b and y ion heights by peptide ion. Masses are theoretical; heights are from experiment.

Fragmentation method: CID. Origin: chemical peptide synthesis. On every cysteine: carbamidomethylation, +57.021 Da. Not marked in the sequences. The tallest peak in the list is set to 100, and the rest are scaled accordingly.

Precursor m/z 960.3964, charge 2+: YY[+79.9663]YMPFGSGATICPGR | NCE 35
	329.193 / 8 y3
	407.100 / 12 b2
	488.237 / 1 y10(2+)
	489.224 / 32 y4
	570.164 / 43 b3
	602.308 / 8 y5
	610.298 / 7 y12(2+)
	675.818 / 17 y13(2+)
	701.204 / 11 b4
	703.356 / 12 y6
	757.350 / 8 y14(2+)
	774.393 / 5 y7
	798.257 / 2 b5
	831.414 / 11 y8
	878.865 / 3 y15(2+)
	918.446 / 9 y9
	945.325 / 9 b6
	975.468 / 11 y10
	1002.347 / 6 b7
	1089.379 / 8 b8
	1122.536 / 4 y11
	1146.400 / 3 b9
	1217.437 / 8 b10
	1219.589 / 100 y12
	1318.485 / 3 b11
	1350.629 / 13 y13
	1431.569 / 19 b12
	1513.693 / 2 y14
	1591.600 / 10 b13
	1745.674 / 1 b15

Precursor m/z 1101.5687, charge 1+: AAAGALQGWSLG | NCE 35
	455.261 / 4 b6
	583.320 / 15 b7
	640.341 / 9 b8
	647.315 / 13 y6
	760.399 / 8 y7
	826.421 / 78 b9
	831.436 / 2 y8
	888.457 / 7 y9
	913.453 / 47 b10
	959.495 / 17 y10
	1026.537 / 100 b11

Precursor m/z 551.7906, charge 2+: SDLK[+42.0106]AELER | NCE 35
	175.119 / 5 y1
	203.066 / 2 b2
	304.162 / 14 y2
	316.150 / 9 b3
	394.219 / 5 y6(2+)
	417.246 / 22 y3
	450.761 / 63 y7(2+)
	486.256 / 46 b4
	508.275 / 2 y8(2+)
	546.288 / 19 y4
	557.293 / 3 b5
	617.325 / 100 y5
	686.336 / 12 b6
	787.431 / 34 y6
	799.420 / 10 b7
	900.515 / 7 y7
	928.462 / 11 b8

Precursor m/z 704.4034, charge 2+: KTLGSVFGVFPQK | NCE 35
	230.150 / 3 b2
	275.171 / 4 y2
	338.195 / 2 y6(2+)
	343.234 / 3 b3
	372.224 / 71 y3
	400.255 / 2 b4
	487.287 / 4 b5
	519.293 / 64 y4
	533.290 / 1 y10(2+)
	586.356 / 23 b6
	589.832 / 1 y11(2+)
	618.361 / 7 y5
	631.351 / 3 b12(2+)
	640.356 / 6 y12(2+)
	675.382 / 39 y6
	733.424 / 17 b7
	790.446 / 5 b8
	822.451 / 56 y7
	889.514 / 56 b9
	921.519 / 19 y8
	1008.551 / 23 y9
	1036.583 / 100 b10
	1065.573 / 44 y10
	1133.635 / 4 b11
	1178.657 / 45 y11
	1261.694 / 25 b12
	1279.704 / 57 y12

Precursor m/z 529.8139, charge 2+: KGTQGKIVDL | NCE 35
	186.124 / 6 b2
	236.629 / 1 b5(2+)
	247.129 / 23 y2
	287.171 / 3 b3
	300.677 / 13 b6(2+)
	322.703 / 1 y6(2+)
	346.197 / 8 y3
	357.219 / 7 b7(2+)
	406.753 / 41 b8(2+)
	415.230 / 14 b4
	437.256 / 6 y8(2+)
	459.281 / 17 y4
	464.267 / 100 b9(2+)
	465.766 / 6 y9(2+)
	472.251 / 9 b5
	587.376 / 5 y5
	600.346 / 26 b6
	644.398 / 24 y6
	713.430 / 29 b7
	772.456 / 3 y7
	812.499 / 55 b8
	873.504 / 6 y8
	927.526 / 3 b9
	930.525 / 28 y9

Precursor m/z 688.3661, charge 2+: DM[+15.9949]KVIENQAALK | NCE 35
	260.197 / 3 y2
	263.070 / 8 b2
	331.234 / 4 y3
	391.165 / 8 b3
	402.271 / 4 y4
	490.233 / 23 b4
	523.253 / 1 b9(2+)
	530.330 / 2 y5
	557.335 / 25 y10(2+)
	603.317 / 14 b5
	630.853 / 100 y11(2+)
	644.373 / 22 y6
	732.360 / 7 b6
	773.415 / 28 y7
	886.499 / 78 y8
	974.461 / 2 b8
	985.568 / 39 y9
	1045.498 / 2 b9
	1113.663 / 8 y10
	1116.535 / 5 b10
	1229.620 / 6 b11

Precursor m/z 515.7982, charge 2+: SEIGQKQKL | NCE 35
	217.082 / 37 b2
	260.197 / 10 y2
	330.166 / 9 b3
	351.219 / 10 y6(2+)
	386.203 / 1 b7(2+)
	387.187 / 3 b4
	388.255 / 5 y3
	407.761 / 100 y7(2+)
	450.251 / 16 b8(2+)
	472.282 / 3 y8(2+)
	643.341 / 4 b6
	644.409 / 6 y5
	701.430 / 50 y6
	771.400 / 25 b7
	814.515 / 21 y7
	899.495 / 3 b8

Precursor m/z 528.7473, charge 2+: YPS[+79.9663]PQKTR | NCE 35
	175.119 / 3 y1
	261.123 / 11 b2
	266.664 / 1 y4(2+)
	276.167 / 11 y2
	315.190 / 24 y5(2+)
	391.168 / 2 b6(2+)
	398.689 / 100 y6(2+)
	404.262 / 10 y3
	428.122 / 21 b3
	441.691 / 1 b7(2+)
	447.216 / 28 y7(2+)
	629.373 / 58 y5
	653.233 / 5 b5
	781.328 / 7 b6
	796.371 / 9 y6
	893.424 / 1 y7